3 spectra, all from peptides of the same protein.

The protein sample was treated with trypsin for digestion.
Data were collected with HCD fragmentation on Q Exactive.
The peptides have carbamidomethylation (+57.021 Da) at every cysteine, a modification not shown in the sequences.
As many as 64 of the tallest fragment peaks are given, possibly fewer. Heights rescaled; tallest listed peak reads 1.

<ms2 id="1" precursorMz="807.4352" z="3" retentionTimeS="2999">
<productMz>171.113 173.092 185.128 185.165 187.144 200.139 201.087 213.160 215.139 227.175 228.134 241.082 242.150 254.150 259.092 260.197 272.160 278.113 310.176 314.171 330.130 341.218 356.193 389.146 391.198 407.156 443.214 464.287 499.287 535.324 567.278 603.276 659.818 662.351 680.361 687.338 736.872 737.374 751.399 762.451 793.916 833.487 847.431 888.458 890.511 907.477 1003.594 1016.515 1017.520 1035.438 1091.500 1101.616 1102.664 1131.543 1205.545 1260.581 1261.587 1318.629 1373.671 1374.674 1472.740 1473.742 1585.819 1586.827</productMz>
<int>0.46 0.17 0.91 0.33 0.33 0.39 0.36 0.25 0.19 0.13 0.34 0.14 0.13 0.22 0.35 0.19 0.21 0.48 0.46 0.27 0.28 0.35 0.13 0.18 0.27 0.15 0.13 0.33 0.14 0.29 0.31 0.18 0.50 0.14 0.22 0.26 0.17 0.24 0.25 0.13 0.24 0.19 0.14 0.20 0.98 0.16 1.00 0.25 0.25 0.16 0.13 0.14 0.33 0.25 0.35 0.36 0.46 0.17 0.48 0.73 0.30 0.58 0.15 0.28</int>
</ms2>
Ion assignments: 260.197 is y2 +LK, 464.287 is y4 +GF, 535.324 is y5 +A, 762.451 is y7 +NI, 833.487 is y8 +A, 890.511 is y9 +G, 1003.594 is y10 +L, 1102.664 is y11 +V, 171.113 is b2 +AV, 242.150 is b3 +A, 499.287 is b5 +KE, 662.351 is b6 +Y, 847.431 is b8 +GQ, 1091.500 is b10 +ED, 1205.545 is b11 +N, 603.276 is b11 2+, 1318.629 is b12 +L, 659.818 is b12 2+, 1017.520 is y19-NH3 2+, 341.218 is int. VLGA, 356.193 is int. LGAN
Likeliest peptide: AVAKEYGQEDNLVLGANIAGFLK - 0.99
Looks chimeric with: IAEEYNLLVIEDGAHALGAEYK, charge 3, m/z 806.75; its peaks: 185.128 is b2, 310.176 is y2, 314.171 is b3, 443.214 is b4, 567.278 is y5, 680.361 is y6, 751.399 is y7, 888.458 is y8, 1016.515 is y10, 1131.543 is y11, 1260.581 is y12, 1373.671 is y13, 1472.740 is y14, 1585.819 is y15

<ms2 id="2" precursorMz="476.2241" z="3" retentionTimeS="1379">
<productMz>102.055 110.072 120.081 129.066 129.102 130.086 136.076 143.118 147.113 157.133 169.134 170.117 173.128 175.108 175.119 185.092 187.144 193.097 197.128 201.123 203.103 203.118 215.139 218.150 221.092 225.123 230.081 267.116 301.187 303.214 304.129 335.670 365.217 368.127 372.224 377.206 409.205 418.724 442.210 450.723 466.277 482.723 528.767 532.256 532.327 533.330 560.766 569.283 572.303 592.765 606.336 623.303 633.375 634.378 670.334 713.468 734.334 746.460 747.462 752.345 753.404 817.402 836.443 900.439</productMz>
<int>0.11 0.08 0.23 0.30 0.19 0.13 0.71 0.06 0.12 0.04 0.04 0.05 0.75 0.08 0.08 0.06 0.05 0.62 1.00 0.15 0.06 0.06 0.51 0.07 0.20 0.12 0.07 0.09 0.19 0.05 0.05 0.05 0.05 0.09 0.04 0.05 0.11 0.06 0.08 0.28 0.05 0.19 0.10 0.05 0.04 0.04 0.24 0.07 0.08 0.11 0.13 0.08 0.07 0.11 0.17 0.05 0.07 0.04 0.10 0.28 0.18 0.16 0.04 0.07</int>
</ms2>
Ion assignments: 147.113 is y1 +K, 303.214 is y2 +R, 466.277 is y3 +Y, 670.334 is y5 +GM[+15.9949], 335.670 is y5 2+, 817.402 is y6 +F, 409.205 is y6 2+, 482.723 is y7 2+ +M[+15.9949], 592.765 is y9 2+ +GY, 129.102 is y1-H2O, 130.086 is y1-NH3, 606.336 is y5-CH4SO, 753.404 is y6-CH4SO, 377.206 is y6-CH4SO 2+, 900.439 is y7-CH4SO, 450.723 is y7-CH4SO 2+, 560.766 is y9-CH4SO 2+, 225.123 is b2-H2O, 102.055 is a1, 215.139 is a2, 368.127 is int. GYM[+15.9949], 120.081 is F immonium, 136.076 is Y immonium
Likeliest peptide: EIGYM[+15.9949]FGM[+15.9949]YRK - 0.99

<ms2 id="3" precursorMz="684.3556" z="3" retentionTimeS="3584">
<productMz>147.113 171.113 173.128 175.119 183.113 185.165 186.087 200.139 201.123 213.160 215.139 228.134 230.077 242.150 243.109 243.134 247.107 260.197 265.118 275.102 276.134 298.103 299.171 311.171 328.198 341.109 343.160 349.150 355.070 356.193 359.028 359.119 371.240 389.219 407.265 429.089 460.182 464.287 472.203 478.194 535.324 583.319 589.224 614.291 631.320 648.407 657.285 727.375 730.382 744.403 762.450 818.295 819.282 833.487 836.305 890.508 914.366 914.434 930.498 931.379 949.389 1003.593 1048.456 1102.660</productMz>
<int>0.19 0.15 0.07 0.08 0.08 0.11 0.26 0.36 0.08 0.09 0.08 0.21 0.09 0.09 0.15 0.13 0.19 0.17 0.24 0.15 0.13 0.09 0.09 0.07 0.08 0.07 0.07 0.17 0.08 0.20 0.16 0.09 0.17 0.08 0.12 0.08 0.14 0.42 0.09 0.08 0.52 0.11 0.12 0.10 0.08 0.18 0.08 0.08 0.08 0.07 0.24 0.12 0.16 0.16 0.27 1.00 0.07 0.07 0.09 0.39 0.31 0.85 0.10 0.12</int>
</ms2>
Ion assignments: 147.113 is y1 +K, 260.197 is y2 +L, 407.265 is y3 +F, 464.287 is y4 +G, 535.324 is y5 +A, 648.407 is y6 +I, 762.450 is y7 +N, 833.487 is y8 +A, 890.508 is y9 +G, 1003.593 is y10 +L, 1102.660 is y11 +V, 478.194 is b4, 836.305 is b7 +EDN, 949.389 is b8 +L, 1048.456 is b9 +V, 275.102 is b2-H2O, 460.182 is b4-H2O, 589.224 is b5-H2O, 818.295 is b7-H2O, 819.282 is b7-NH3, 931.379 is b8-H2O, 265.118 is a2, 171.113 is int. LG, 185.165 is int. LV-CO, 186.087 is int. GQ, 200.139 is int. NL-CO, 213.160 is int. LV, 228.134 is int. NL, 230.077 is int. DN, 242.150 is int. LGA, 243.109 is int. GAN, 276.134 is int. AGF, 299.171 is int. ANI, 341.109 is int. EDN-H2O, 343.160 is int. DNL, 349.150 is int. YGQ, 356.193 is int. LGAN, 359.119 is int. EDN, 389.219 is int. IAGF, 472.203 is int. EDNL
Likeliest peptide: EYGQEDNLVLGANIAGFLK - 0.99

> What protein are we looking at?
Glutamate dehydrogenase (Cthe_0374, A3DCD3, Acetivibrio thermocellus).

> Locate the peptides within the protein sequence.
EIGYMFGMYRK (172-182), AVAKEYGQEDNLVLGANIAGFLK (412-434), EYGQEDNLVLGANIAGFLK (416-434).

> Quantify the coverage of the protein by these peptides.
That is 34 of 444 residues, so 8%.